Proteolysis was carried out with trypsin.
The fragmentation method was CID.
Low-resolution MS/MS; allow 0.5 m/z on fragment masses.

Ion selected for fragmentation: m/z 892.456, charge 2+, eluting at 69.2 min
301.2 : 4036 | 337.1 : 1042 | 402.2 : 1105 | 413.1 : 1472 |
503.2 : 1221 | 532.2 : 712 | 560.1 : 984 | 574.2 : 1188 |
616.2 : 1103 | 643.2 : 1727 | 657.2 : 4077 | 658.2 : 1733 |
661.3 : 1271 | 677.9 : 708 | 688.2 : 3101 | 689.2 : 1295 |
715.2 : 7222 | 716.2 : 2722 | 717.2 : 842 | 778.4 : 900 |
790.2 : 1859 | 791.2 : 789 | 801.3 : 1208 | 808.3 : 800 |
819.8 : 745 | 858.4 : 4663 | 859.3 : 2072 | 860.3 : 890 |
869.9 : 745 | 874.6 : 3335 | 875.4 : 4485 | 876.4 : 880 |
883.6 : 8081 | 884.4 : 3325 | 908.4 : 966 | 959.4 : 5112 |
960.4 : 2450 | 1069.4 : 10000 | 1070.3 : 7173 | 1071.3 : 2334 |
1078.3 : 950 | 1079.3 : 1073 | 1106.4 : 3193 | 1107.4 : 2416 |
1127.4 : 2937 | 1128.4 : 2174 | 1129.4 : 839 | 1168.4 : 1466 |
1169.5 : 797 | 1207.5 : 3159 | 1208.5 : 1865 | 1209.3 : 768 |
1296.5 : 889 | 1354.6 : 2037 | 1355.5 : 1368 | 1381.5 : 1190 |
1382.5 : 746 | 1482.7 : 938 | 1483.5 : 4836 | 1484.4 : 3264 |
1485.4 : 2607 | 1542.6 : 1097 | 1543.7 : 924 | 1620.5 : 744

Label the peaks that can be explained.
y4 503.2
y5 +A 574.2
y6 +N 688.2
y7 +L 801.3
y8 +G 858.4
y9 +T 959.4
y10 +F 1106.4
y11 +T 1207.5
y12 +F 1354.6
y12^2 677.9
y14 +GM 1542.6
b4-17 413.1
b5-17 560.1
b6-17 661.3
b7-17 808.3
b8-18 908.4
b10-18 1078.3
b10-17 1079.3
parent-18^2 883.6
y6 13C 689.2
y8 13C 859.3
y9 13C 960.4
y10 13C 1107.4
y11 13C 1208.5
y12 13C 1355.5
y14 13C 1543.7

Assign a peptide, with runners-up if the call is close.
QIGMFTFTGLNAEQVK [0.99]

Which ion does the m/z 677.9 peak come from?
m/z 677.9, ion y12^2, the last 12 residues (FTFTGLNAEQVK), charge 2+.

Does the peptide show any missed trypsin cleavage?
The peptide contains none.

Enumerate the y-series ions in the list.
y4, y5, y6, y7, y8, y9, y10, y11, y12 and y14.